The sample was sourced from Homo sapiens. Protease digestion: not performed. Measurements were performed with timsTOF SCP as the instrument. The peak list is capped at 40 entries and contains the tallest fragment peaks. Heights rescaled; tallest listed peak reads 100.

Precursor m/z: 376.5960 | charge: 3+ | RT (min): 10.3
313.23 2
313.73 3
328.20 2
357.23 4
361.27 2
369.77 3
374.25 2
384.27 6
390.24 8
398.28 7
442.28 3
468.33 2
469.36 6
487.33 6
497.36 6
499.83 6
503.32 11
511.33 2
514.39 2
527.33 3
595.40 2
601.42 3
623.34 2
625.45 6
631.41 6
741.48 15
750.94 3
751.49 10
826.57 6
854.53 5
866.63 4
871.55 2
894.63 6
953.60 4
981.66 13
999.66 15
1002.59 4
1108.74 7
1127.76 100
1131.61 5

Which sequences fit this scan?
RVKIKLGVSK
Estimated confidence: 99%

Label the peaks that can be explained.
313.23 b5++
369.77 b6++
384.27 b3
390.24 y4
398.28 b7++
469.36 a4
497.36 b4
503.32 y5
625.45 b5
631.41 y6
866.63 a8
894.63 b8
981.66 b9
1127.76 prec

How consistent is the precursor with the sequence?
The calculated m/z equals 376.5923; accordingly, the error equals +9.9 ppm.

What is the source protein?
Actin-histidine N-methyltransferase (SETD3, Q86TU7), residues 336 to 345.